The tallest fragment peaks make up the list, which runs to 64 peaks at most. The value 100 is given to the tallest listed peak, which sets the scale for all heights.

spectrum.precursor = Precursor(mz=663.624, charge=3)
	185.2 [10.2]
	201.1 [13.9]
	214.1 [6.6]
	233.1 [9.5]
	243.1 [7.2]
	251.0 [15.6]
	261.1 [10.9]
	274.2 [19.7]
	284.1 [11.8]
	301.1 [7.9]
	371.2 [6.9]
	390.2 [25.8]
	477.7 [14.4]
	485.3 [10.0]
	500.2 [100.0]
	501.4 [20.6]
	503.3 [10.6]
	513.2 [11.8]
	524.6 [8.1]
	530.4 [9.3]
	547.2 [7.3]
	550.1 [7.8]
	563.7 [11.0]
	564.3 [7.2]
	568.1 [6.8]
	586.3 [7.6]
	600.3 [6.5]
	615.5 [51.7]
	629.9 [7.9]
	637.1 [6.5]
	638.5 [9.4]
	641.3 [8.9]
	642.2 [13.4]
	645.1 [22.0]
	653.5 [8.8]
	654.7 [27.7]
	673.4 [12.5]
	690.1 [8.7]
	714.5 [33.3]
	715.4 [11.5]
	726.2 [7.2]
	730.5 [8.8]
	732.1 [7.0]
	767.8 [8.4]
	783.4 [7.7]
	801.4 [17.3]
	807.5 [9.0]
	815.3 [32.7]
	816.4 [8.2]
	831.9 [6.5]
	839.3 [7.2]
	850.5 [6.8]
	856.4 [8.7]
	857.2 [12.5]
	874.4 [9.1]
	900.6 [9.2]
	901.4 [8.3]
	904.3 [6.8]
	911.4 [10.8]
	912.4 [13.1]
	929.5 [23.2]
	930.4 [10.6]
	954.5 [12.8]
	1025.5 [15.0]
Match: WNDNC[Carbamidomethyl]PSWNTVDPEVR (confidence 99%)
Theoretical neutral mass: 1987.8483 Da; Explained intensity: 44%; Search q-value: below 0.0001; Order not shown by the fragments: W1-N2, D3-N4, P6-S7, P13-E14, V15-R16
Fragment matches: 500.2 = y4; 615.5 = y5; 714.5 = y6; 815.3 = y7; 929.5 = y8; 501.4 = y4+i; 274.2 = y2; 513.2 = b4-NH3; 284.1 = b2-NH3; 715.4 = y6+i; 930.4 = y8+i; 638.5 = b10^2; 874.4 = b7; 730.5 = y12^2; 856.4 = b7-H2O; 690.1 = b5; 816.4 = y7+i; 301.1 = b2

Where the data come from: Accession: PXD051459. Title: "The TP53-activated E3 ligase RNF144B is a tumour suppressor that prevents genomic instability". The sample is from Mus musculus. The sample: material: oncogene-expressing (E1A, HRas G12V) mouse embryonic fibroblasts; genotype: Rnf144b knockdown (shRNA); medium: DMEM with 10% FBS. The enzyme used for digestion was trypsin. Fragmentation: HCD; instrument: Orbitrap Eclipse. Expect fragment mass errors of up to 0.5 m/z.